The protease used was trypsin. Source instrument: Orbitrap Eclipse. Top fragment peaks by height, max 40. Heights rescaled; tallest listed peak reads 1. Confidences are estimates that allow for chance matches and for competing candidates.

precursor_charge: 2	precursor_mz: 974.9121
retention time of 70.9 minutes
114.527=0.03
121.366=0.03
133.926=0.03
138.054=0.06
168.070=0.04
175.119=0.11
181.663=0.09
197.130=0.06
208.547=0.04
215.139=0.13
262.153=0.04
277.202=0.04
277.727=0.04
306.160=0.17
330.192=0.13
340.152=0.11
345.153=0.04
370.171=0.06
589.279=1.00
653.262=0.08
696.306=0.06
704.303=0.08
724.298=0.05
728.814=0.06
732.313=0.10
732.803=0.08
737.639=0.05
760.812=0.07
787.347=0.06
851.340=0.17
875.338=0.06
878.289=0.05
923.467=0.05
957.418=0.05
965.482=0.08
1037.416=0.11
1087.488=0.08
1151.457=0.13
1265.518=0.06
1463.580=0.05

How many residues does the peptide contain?
It has 17 residues.

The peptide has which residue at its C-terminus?
Arginine (R).

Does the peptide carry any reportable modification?
Yes, this peptide carries oxidation on M11.

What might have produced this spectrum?
EIDAGPTNNWM[Oxidation]DPGEMR
ID confidence: 0.99

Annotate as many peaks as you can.
175.12 y1
215.14 a2
306.16 y2
340.15 b3-H2O
370.17 internal-GPTN
589.28 y5
704.30 y6
728.81 y13-CH4SO(2+)
732.31 y12(2+)
760.81 y13(2+)
787.35 y7-CH4SO
851.34 y7
1037.42 y8
1151.46 y9
1265.52 y10
1463.58 y12

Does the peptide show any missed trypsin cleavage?
None present.

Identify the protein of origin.
Phosphoenolpyruvate carboxykinase [GTP] (pckG, P9WIH3), residues 93 to 109.

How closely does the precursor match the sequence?
The m/z calculates to 974.9118, so the error is +0.3 ppm.

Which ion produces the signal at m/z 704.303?
Ion y6 is the peak at m/z 704.303: the last 6 residues (DPGEMR), charge 1+.